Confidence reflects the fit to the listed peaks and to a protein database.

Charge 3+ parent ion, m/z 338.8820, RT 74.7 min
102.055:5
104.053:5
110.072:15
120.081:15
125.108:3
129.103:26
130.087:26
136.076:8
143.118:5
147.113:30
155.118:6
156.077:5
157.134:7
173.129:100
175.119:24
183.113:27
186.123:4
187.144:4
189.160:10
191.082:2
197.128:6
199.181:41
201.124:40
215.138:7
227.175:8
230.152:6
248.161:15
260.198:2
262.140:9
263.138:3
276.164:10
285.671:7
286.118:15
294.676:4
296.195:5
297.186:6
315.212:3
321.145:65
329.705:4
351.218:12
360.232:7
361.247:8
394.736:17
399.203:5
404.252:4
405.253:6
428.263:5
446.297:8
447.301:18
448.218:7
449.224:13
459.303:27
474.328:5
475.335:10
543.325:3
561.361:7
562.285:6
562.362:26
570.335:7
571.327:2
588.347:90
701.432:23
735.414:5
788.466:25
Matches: {"ILSIEVK(cam)R": "leaning", "SLLLEVGRK": "doubtful"}
Another sequence also explains some of the peaks.
Identified fragments (first sequence): 588.347 is y4; 199.181 is a2; 459.303 is y3; 788.466 is y6; 175.119 is y1; 701.432 is y5; 394.736 is y6^2; 351.218 is y5^2; 227.175 is b2; 360.232 is y2; 570.335 is y4-H2O; 285.671 is y4-H2O^2; 230.152 is y3^2; 296.195 is b3-H2O; 102.055 is Imm-E; 294.676 is y4^2

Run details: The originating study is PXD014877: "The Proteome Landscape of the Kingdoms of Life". Experimental condition: organism: Gallus gallus; fraction: high-pH fraction 7. The digestion used trypsin. Which instrument and fragmentation? Q Exactive and HCD.